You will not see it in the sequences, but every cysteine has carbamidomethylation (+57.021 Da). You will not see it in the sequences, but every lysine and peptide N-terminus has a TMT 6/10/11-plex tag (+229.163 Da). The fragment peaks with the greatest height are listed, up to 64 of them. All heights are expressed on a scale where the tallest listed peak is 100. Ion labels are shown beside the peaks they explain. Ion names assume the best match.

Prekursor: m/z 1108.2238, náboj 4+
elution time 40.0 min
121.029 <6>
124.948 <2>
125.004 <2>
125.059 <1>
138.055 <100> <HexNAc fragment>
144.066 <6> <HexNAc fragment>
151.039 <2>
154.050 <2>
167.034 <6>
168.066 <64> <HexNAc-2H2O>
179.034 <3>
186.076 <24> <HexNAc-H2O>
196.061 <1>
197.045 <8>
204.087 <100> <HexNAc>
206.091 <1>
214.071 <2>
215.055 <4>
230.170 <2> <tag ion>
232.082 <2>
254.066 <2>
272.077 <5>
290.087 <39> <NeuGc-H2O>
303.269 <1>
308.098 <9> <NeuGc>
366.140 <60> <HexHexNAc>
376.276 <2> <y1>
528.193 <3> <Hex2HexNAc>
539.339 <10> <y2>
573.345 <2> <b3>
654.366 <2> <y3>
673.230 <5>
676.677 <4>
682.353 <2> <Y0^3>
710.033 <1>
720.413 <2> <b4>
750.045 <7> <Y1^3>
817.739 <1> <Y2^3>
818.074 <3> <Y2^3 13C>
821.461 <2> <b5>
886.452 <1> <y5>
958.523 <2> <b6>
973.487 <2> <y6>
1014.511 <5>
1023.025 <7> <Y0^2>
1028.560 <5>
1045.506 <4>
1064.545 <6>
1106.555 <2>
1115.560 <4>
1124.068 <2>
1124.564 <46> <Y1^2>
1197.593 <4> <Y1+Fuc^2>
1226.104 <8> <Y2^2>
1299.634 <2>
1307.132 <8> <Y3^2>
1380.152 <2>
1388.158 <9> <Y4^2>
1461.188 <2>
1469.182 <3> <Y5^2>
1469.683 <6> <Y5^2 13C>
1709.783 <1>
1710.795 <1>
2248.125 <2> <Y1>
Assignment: LTEFTHN[Glycan:HexNAc4Hex5Fuc1NeuGc2]STMDYK with an M+2 precursor (fairly high, 90%)
PTMs: an N-glycan of composition HexNAc4Hex5Fuc1NeuGc2 on N7 | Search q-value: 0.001 | Source protein: Complement factor H (Cfh, P06909) | Location: 767-779 | Residues the ladder does not order: L1-E3, T9-M10

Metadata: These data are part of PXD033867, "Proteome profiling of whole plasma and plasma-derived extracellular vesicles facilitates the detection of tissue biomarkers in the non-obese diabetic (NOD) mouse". Material from Mus musculus was analysed. The sample: strain: NOD; fraction: HiRIEF fraction 01. The peptides come from proteins digested with trypsin. Which instrument and fragmentation? Q Exactive HF and HCD.